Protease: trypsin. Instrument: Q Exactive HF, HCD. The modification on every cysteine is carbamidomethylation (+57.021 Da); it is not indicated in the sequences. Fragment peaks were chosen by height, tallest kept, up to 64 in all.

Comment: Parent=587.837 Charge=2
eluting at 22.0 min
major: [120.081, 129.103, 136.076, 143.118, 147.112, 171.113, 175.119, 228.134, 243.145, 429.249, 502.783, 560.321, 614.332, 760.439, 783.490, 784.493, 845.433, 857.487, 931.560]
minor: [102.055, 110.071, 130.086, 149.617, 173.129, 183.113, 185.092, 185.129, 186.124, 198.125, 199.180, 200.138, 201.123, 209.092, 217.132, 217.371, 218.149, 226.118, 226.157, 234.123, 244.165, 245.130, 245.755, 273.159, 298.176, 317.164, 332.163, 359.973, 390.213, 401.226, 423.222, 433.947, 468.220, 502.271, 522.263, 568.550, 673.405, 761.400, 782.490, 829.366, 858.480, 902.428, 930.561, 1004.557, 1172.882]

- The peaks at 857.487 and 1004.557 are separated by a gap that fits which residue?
  The gap comes to 147.070. The residue that fits is phenylalanine (F), residue mass 147.068.

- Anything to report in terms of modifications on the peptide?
  No modification to report.

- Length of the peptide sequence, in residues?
  It has 11 residues.

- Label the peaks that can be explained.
  y1: 147.112
y2: 244.165
y5: 560.321
y6: 673.405
y7: 760.439
y8: 857.487
y8++: 429.249
y9: 1004.557
y9++: 502.783
b2: 171.113
b5: 502.271
y1-H2O: 129.103
y1-NH3: 130.086
y2-H2O: 226.157
a2: 143.118
internal-SI-CO: 173.129
internal-SI-H2O: 183.113
internal-PS: 185.092
internal-GK: 186.124
internal-SI: 201.123
internal-FP-CO: 217.132
internal-FP: 245.130
internal-PSI: 298.176
internal-MGK: 317.164
internal-FPS: 332.163
internal-PSIMGK: 614.332
Imm-F: 120.081

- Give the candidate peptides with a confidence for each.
  AVFPSIMGKPK [secure, 99%]

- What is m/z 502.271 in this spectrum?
  m/z 502.271 is identified as b5, representing the first 5 residues (AVFPS), charge 1+.

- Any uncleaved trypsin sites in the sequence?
  There are none.

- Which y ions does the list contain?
  y1, y2, y5, y6, y7, y8 and y9.

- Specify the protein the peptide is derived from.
  Actin-2 (H312_02253, A0A059F032), residues 29 to 39.